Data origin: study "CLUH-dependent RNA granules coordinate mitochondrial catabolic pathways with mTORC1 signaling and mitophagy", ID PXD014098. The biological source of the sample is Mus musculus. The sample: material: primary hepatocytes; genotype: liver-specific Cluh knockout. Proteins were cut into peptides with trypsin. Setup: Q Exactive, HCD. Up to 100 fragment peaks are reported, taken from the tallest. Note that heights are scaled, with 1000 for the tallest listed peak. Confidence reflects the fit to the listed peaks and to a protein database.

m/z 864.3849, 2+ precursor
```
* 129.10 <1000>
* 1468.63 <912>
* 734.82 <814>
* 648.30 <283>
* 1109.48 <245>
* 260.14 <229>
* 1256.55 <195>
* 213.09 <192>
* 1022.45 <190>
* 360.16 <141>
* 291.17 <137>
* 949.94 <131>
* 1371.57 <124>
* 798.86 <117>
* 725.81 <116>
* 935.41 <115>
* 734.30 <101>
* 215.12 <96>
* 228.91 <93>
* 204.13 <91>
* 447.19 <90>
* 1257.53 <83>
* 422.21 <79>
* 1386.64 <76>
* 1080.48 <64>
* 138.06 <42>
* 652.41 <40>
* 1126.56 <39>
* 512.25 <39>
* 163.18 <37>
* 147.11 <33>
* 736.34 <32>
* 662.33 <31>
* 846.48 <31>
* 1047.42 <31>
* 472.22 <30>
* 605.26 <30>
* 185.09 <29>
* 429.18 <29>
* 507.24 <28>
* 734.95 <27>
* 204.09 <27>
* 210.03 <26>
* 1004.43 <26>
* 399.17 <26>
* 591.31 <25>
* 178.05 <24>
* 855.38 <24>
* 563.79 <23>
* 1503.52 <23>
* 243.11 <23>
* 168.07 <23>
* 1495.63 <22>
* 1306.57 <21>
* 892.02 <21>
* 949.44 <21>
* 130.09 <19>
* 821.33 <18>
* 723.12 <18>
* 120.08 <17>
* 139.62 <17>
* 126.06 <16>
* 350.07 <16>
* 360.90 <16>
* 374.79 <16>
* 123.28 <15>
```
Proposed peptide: MKPDFSSAESPEMSGK
ID confidence: secure, 99%
Formula: C72H114N18O27S2 | Theoretical neutral mass: 1726.7542 Da | Bonds covered: 12 of 15 | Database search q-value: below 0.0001 | Protein match: Dehydrogenase/reductase SDR family member 1 (Dhrs1, Q99L04) | Residues: 219-234 | Residues whose order the peaks leave open: A8-S10, P11-E12
Annotation:
  147.11 y1
  204.13 y2
  291.17 y3
  422.21 y4
  648.30 y6
  935.41 y9
  1022.45 y10
  1109.48 y11
  1256.55 y12
  1371.57 y13
  1468.63 y14
  734.82 y14^2
  798.86 y15^2
  260.14 b2
  472.22 b4
  1080.48 b10
  1306.57 b12
  129.10 y1-H2O
  130.09 y1-NH3
  1004.43 y10-H2O
  725.81 y14-H2O^2
  243.11 b2-NH3
  855.38 precursor-H2O^2
  185.09 int(SP)
  213.09 int(PD)
  360.16 int(PDF)
  447.19 int(PDFS)
  120.08 F immonium